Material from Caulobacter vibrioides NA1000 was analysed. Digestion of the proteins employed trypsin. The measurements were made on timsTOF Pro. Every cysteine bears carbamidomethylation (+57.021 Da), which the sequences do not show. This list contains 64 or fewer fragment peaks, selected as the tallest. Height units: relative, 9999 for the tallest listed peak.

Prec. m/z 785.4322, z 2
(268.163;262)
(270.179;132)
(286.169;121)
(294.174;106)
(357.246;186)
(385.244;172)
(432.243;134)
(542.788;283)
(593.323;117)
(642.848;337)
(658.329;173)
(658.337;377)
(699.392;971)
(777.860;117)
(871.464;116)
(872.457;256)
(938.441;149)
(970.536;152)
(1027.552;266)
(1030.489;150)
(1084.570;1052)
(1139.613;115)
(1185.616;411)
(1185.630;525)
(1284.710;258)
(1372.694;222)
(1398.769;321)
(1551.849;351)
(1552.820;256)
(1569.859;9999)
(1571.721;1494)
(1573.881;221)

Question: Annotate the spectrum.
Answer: 432.243 y4 | 658.337 y6 | 871.464 y8 | 970.536 y9 | 1027.552 y10 | 1084.570 y11 | 542.788 y11 2+ | 1185.616 y12 | 593.323 y12 2+ | 1284.710 y13 | 642.848 y13 2+ | 385.244 b4 | 699.392 b8 | 268.163 b3-H2O | 357.246 a4 | 1569.859 precursor

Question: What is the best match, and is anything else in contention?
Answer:
* ATLVTGGVGRPEGLDK, probability 99%

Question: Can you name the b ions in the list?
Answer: b4 and b8.

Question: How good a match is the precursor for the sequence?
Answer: The m/z calculates to 785.4334, so the error is -1.5 ppm.